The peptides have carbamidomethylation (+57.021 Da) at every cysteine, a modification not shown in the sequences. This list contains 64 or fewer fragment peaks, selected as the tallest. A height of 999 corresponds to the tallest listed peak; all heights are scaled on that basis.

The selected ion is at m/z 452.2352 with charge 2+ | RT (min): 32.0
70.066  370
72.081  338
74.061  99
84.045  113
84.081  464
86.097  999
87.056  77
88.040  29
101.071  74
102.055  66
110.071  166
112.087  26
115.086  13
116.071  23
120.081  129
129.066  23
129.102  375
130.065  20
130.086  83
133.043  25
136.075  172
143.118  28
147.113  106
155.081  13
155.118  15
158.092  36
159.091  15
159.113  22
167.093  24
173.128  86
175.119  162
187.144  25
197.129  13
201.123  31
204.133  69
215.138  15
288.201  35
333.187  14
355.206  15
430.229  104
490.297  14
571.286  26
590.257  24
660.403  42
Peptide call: LSLCPEGK
Certainty: 99%
Lower-ranked matches: none found
Chemical formula: C38H66N10O13S
Theoretical neutral mass: 902.4532 Da
Explained intensity: 64%
Order not fixed by the main ion series: L1-S2
Labelled peaks: 70.066 immonium P, 84.045 immonium E-H2O, 84.081 immonium K-NH3, 86.097 immonium L/I, 102.055 immonium E, 129.102 y1-H2O, 130.086 y1-NH3, 133.043 immonium C(cam), 147.113 y1, 173.128 a2, 201.123 b2, 204.133 y2, 430.229 y4, 571.286 b5, 590.257 y5

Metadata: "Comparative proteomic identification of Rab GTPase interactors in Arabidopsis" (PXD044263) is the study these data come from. Sample from Arabidopsis thaliana. Sample details: strain: Col-0; material: roots; treatment: naphthyl acetic acid; dose: 5 µM; time: 3 days after treatment (17 days growth); medium: 0.3x Murashige and Skoog, 1% sucrose, liquid; extract: anti-GFP co-immunoprecipitation of crosslinked microsomes. enzyme=trypsin. Mass spectrometer used: Q Exactive.